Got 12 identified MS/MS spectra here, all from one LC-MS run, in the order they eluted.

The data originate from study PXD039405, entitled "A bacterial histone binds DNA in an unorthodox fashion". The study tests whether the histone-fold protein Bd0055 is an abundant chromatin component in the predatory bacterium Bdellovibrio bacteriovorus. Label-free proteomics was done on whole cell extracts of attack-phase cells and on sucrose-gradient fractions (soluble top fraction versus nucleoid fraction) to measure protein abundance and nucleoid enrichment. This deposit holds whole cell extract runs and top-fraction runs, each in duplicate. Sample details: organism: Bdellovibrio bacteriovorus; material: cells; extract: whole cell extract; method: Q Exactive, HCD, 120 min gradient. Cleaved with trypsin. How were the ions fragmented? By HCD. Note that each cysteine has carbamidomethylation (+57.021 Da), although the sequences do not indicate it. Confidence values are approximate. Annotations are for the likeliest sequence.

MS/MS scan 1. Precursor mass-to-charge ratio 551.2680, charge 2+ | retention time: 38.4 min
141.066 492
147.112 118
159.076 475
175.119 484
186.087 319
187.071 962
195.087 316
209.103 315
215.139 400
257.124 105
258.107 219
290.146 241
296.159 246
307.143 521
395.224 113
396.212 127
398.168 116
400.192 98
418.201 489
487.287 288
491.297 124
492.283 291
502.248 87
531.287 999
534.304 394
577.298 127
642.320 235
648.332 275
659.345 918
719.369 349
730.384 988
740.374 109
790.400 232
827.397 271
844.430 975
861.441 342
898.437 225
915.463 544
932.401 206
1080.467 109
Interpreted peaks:
175.119 y1
290.146 y2
418.201 y3
531.287 y4
659.345 y5
730.384 y6
844.430 y7
915.463 y8
187.071 b2
258.107 b3
400.192 y3-H2O
642.320 y5-NH3
827.397 y7-NH3
898.437 y8-NH3
159.076 a2
186.087 int(AN)
257.124 int(ANA)
Interpretation: GEANAQLQDR - 99%
Mods: none | Formula: C43H72N16O18 | Mass error: +0.4 ppm | Taxon: Bdellovibrio bacteriovorus | Order taken from the database: G1-E2

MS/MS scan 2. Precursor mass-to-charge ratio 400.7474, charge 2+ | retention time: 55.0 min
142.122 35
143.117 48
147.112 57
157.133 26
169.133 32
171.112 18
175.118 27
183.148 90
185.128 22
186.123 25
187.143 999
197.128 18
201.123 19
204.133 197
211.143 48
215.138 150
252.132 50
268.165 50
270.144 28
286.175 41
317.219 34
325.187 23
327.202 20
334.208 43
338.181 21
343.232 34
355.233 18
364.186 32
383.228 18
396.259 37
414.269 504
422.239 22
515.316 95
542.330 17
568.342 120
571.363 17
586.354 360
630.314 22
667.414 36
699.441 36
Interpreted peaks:
147.112 y1
204.133 y2
317.219 y3
414.269 y4
515.316 y5
586.354 y6
699.441 y7
215.138 b2
286.175 b3
186.123 y2-H2O
396.259 y4-H2O
568.342 y6-H2O
197.128 b2-H2O
268.165 b3-H2O
187.143 a2
143.117 int(IG-CO)
157.133 int(LA-CO)
171.112 int(IG)
183.148 int(PI-CO)
185.128 int(LA)
211.143 int(PI)
252.132 int(ATP-H2O)
270.144 int(ATP)
383.228 int(LATP)
Interpretation: TLATPIGK - 99%
Mods: none | Formula: C36H65N9O11 | Mass error: -0.1 ppm | Taxon: Bdellovibrio bacteriovorus | Order taken from the database: none

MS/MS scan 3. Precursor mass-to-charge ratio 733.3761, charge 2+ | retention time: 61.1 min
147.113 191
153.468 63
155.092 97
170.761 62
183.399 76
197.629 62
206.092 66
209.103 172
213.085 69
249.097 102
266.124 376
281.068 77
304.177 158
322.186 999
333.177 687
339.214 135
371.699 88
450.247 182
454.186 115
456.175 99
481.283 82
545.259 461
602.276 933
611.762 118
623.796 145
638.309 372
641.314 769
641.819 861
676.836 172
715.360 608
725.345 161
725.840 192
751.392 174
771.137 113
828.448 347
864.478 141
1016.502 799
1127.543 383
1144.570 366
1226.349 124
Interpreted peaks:
147.113 y1
333.177 y3
545.259 y5
602.276 y6
715.360 y7
828.448 y8
1016.502 y10
1144.570 y11
641.314 y12²⁺
676.836 y13²⁺
322.186 b3
450.247 b4
638.309 b6
751.392 b7
864.478 b8
1127.543 y11-NH3
304.177 b3-H2O
209.103 int(AH)
266.124 int(HQ)
454.186 int(HQGM)
641.819 y12²⁺+i
Interpretation: LAHQGMILGPDGEK - 99%
Mods: none | Formula: C63H104N18O20S | Mass error: -1.3 ppm | Taxon: Bdellovibrio bacteriovorus | Order taken from the database: G5-M6, P10-D11, G12-E13

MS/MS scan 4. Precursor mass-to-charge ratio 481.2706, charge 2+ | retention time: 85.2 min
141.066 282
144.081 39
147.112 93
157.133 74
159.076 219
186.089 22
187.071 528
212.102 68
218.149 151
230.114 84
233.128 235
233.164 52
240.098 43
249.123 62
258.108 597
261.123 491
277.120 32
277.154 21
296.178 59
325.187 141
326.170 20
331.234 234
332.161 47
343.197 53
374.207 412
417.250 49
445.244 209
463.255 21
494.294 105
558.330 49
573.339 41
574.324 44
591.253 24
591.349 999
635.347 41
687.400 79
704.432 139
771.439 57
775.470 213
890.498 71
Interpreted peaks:
147.112 y1
218.149 y2
331.234 y3
494.294 y4
591.349 y5
296.178 y5²⁺
704.432 y6
775.470 y7
890.498 y8
187.071 b2
258.108 b3
574.324 y5-NH3
687.400 y6-NH3
240.098 b3-H2O
159.076 a2
230.114 a3
233.128 int(PY-CO)
261.123 int(PY)
277.154 int(YL)
374.207 int(LPY)
445.244 int(ALPY)
Interpretation: ADALPYLAK - 99%
Mods: none | Formula: C45H72N10O13 | Mass error: -1.4 ppm | Taxon: Bdellovibrio bacteriovorus | Order taken from the database: none

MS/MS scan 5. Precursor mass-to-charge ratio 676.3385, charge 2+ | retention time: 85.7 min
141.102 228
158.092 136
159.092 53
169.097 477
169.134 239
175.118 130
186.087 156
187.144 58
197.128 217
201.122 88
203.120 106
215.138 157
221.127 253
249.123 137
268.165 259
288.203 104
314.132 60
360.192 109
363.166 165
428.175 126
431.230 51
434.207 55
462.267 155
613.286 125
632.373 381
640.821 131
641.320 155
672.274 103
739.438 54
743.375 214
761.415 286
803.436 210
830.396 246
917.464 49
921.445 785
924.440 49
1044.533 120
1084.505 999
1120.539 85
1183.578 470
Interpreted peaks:
175.118 y1
288.203 y2
462.267 y4
632.373 y6
761.415 y7
921.445 y8
1084.505 y9
1183.578 y10
640.821 y11²⁺
169.097 b2
268.165 b3
431.230 b4
158.092 y1-NH3
141.102 a2
169.134 int(PV-CO)
197.128 int(PV)
201.122 int(IS)
360.192 int(PVY)
641.320 y11²⁺+i
Interpretation: APVYCEGISSLR - 99%
Mods: only the fixed ones | Formula: C58H94N16O19S | Mass error: +1.7 ppm | Taxon: Bdellovibrio bacteriovorus | Order taken from the database: G7-I8

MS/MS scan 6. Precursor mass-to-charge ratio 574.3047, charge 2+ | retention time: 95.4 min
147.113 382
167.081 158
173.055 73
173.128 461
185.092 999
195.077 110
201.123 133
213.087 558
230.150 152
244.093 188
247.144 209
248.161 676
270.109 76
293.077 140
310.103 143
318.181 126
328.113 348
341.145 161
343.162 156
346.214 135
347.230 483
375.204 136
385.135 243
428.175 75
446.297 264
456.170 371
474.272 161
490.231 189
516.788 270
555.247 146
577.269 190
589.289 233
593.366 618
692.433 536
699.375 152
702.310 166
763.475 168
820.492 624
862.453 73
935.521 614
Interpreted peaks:
147.113 y1
248.161 y2
347.230 y3
446.297 y4
593.366 y5
692.433 y6
763.475 y7
820.492 y8
935.521 y9
516.788 y10²⁺
213.087 b2
328.113 b3
385.135 b4
456.170 b5
555.247 b6
702.310 b7
230.150 y2-H2O
195.077 b2-H2O
310.103 b3-H2O
185.092 a2
428.175 a5
173.055 int(DG)
173.128 int(VT-CO)
201.123 int(VT)
244.093 int(DGA)
247.144 int(VF)
270.109 int(PDG)
318.181 int(AVF)
341.145 int(PDGA)
343.162 int(DGAV)
346.214 int(VFV)
375.204 int(GAVF)
Interpretation: DPDGAVFVVTK - 99%
Mods: none | Formula: C52H82N12O17 | Mass error: +2.4 ppm | Taxon: Bdellovibrio bacteriovorus | Order taken from the database: none

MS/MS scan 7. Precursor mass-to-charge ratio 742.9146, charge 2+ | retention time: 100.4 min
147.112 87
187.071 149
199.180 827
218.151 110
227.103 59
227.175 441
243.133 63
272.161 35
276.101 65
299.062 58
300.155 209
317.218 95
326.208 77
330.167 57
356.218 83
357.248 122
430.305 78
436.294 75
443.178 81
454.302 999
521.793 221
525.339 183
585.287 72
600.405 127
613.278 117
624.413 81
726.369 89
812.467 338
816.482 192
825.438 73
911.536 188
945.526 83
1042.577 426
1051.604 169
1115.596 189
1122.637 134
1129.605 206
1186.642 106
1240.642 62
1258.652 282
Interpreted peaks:
147.112 y1
218.151 y2
317.218 y3
430.305 y4
600.405 y6
816.482 y8
945.526 y9
1042.577 y10
521.793 y10²⁺
1129.605 y11
1258.652 y12
227.175 b2
356.218 b3
1240.642 y12-H2O
199.180 a2
227.103 int(PE)
243.133 int(IE)
330.167 int(IES)
443.178 int(ESPE)
Interpretation: LIESPETDGLIVAK - 99%
Mods: none | Formula: C66H113N15O23 | Mass error: +0.9 ppm | Taxon: Bdellovibrio bacteriovorus | Order taken from the database: T7-D8, G9-L10
Probable second peptide in the scan: GEIAGM[Oxidation]VGMVAPPLK (2+, m/z 743.39): b2 187.071, b3 300.155, y3 357.248, y4 454.302, y5 525.339, y8 812.467, y9 911.536, y11 1115.596

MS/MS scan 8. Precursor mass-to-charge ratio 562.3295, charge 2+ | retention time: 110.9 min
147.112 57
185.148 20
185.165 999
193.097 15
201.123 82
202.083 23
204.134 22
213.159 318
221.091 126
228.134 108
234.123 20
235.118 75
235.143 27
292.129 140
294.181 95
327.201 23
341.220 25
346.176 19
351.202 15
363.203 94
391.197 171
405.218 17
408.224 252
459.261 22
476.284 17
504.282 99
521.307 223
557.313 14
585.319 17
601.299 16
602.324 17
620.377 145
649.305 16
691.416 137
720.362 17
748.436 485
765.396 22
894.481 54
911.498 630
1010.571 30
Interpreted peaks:
147.112 y1
294.181 y2
408.224 y3
521.307 y4
620.377 y5
691.416 y6
748.436 y7
911.498 y8
1010.571 y9
213.159 b2
504.282 b5
391.197 y3-NH3
894.481 y8-NH3
185.165 a2
476.284 a5
193.097 int(YG-CO)
221.091 int(YG)
228.134 int(LN)
292.129 int(YGA)
327.201 int(VLN)
341.220 int(GAVL)
Interpretation: LVYGAVLNFK - 99%
Mods: none | Formula: C55H86N12O13 | Mass error: +0.6 ppm | Taxon: Bdellovibrio bacteriovorus | Order taken from the database: none

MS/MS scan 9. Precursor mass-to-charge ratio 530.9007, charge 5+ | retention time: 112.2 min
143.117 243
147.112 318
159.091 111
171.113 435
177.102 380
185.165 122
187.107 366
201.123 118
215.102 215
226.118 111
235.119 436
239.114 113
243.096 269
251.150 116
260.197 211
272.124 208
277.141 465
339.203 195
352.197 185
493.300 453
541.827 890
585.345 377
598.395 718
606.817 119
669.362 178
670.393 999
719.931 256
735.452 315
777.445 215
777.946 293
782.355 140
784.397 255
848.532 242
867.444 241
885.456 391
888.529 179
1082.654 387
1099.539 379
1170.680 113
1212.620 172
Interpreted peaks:
147.112 y1
260.197 y2
598.395 y5
735.452 y6
848.532 y7
493.300 y8²⁺
1082.654 y9
541.827 y9²⁺
585.345 y10²⁺
670.393 y12²⁺
719.931 y13²⁺
777.445 y14²⁺
171.113 b2
669.362 b6
1212.620 b11
606.817 b11²⁺
143.117 a2
187.107 int(VD-CO)
201.123 int(TV)
215.102 int(VD)
226.118 int(PQ)
235.119 int(PH)
239.114 int(TH)
251.150 int(HI)
272.124 int(DVG)
339.203 int(PQI)
352.197 int(ITH)
777.946 y14²⁺+i
Interpretation: IGFITHIDTVDVGLSPHIHPQILK - 99%
Mods: none | Formula: C123H196N32O33 | Mass error: +1.1 ppm | Taxon: Bdellovibrio bacteriovorus | Order taken from the database: I1-G2, F3-H6, I7-V10, G13-L14, P20-I22

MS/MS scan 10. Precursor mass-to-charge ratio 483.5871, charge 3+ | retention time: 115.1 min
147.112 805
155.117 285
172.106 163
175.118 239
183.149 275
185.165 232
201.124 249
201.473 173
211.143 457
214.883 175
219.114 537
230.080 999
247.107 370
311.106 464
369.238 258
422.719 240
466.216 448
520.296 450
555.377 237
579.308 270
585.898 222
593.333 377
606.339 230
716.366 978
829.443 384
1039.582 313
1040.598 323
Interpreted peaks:
147.112 y1
466.216 y4
579.308 y5
716.366 y6
829.443 y7
1039.582 y9
520.296 y9²⁺
311.106 b2
247.107 b2-CH4SO
183.149 int(PL-CO)
211.143 int(PL)
Interpretation: YM[Oxidation]VPLIHLMGMK - 99%
Mods: oxidation on M2 | Formula: C66H109N15O15S3 | Mass error: +0.3 ppm | Order taken from the database: Y1-M2, P4-L5, M9-M11

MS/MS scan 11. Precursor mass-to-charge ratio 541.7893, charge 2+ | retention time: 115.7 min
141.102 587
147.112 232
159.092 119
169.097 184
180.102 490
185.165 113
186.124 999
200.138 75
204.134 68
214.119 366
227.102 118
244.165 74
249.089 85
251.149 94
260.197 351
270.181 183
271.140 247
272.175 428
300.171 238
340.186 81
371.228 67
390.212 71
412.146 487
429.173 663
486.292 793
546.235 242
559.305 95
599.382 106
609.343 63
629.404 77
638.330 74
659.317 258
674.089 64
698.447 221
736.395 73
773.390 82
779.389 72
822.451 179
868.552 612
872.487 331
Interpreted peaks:
147.112 y1
204.134 y2
390.212 y3
638.330 y5
822.451 y7
186.124 y2-H2O
159.092 imm. W
Interpretation: LM[Oxidation]ALTFWGK - 90%
Mods: oxidation on M2 | Formula: C52H79N11O12S | Mass error: +0.9 ppm | Order taken from the database: L1-M2, A3-L4, T5-F6
Probable second peptide in the scan: NVGLVLPELK (2+, m/z 541.33): b2 214.119, y2 260.197, b3 271.140, y4 486.292, y6 698.447, y8 868.552

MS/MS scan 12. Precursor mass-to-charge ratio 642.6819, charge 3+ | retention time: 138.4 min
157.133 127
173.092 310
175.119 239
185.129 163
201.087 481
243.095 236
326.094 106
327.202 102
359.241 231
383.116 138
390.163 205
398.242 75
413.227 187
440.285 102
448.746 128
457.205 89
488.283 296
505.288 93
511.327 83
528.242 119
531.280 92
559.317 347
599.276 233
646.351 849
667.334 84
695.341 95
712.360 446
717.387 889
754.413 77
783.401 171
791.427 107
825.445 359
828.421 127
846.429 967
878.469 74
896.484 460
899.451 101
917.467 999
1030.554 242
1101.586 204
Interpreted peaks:
175.119 y1
359.241 y3
488.283 y4
559.317 y5
646.351 y6
717.387 y7
846.429 y8
917.467 y9
1030.554 y10
1101.586 y11
201.087 b2
457.205 b5
528.242 b6
599.276 b7
712.360 b8
825.445 b9
896.484 b10
828.421 y8-H2O
899.451 y9-H2O
695.341 b8-NH3
878.469 b10-H2O
173.092 a2
157.133 int(AI-CO)
185.129 int(AI)
327.202 int(AAAI)
Interpretation: AEGQAAAILAIAEASAEALR - 99%
Mods: none | Formula: C82H140N24O29 | Mass error: +1.1 ppm | Taxon: Bdellovibrio bacteriovorus | Order taken from the database: A1-E2, G3-A5, A18-L19